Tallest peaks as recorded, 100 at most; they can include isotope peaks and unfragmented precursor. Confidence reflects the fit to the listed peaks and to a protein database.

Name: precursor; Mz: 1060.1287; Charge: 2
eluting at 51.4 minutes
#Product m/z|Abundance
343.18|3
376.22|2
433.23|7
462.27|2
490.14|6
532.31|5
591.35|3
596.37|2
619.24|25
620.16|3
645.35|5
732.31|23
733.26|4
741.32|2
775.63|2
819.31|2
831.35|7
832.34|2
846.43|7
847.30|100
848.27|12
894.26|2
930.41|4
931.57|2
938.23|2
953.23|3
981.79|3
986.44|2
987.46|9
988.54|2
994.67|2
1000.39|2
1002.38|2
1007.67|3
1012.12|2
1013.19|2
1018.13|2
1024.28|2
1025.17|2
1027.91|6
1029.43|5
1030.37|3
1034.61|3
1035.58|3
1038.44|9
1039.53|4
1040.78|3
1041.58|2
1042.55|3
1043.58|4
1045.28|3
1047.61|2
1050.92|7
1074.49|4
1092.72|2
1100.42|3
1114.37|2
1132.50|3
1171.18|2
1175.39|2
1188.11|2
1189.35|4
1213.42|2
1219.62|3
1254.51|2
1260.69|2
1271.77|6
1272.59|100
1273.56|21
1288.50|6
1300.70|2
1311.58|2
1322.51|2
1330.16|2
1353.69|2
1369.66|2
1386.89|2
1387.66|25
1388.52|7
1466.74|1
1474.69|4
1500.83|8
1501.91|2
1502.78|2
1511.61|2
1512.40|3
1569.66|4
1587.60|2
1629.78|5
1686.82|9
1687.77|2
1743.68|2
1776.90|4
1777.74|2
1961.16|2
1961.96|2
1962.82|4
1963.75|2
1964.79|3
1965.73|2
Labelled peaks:
376.22	y1
433.23	y2
532.31	y3
645.35	y4
831.35	y6
930.41	y7
987.46	y8
1074.49	y9
1272.59	y11
1500.83	y13
1629.78	y14
1776.90	y15
343.18	b1
490.14	b2
619.24	b3
847.30	b5
1132.50	b8
1189.35	b9
1288.50	b10
1474.69	b12
1587.60	b13
1686.82	b14
1569.66	b13-H2O
591.35	a3
732.31	y5 or b4
1387.66	y12 or b11
620.16	b3 13C
832.34	y6 13C
848.27	b5 13C
931.57	y7 13C
988.54	y8 13C
1273.56	y11 13C
1501.91	y13 13C
1687.77	b14 13C
1777.74	y15 13C
Best match: (tmt)-LFEIDPTSGVVSLVGK(tmt) (near certain, 99%)
PTMs: a TMT 6/10/11-plex tag on the N-terminus and a TMT 6/10/11-plex tag on K16; Chemical formula: C92[13C]8H165N19[15N]2O28; Error: +4.1 ppm; Bond coverage: 12 of 15; From protein: Protocadherin-7 (PCDH7, O60245); Location: 791-806; Taxon: Homo sapiens; Order taken from the database: I4-D5, P6-T7, V11-S12

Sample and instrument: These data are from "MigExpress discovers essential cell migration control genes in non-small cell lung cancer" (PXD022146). Species sampled: Homo sapiens. Experimental condition: material: cultured cells (cell lysate); medium: RPMI with 10% FBS. Protein digestion was performed with trypsin. These are CID spectra acquired on Orbitrap Fusion Lumos. Fragment m/z values are accurate only to about 0.5.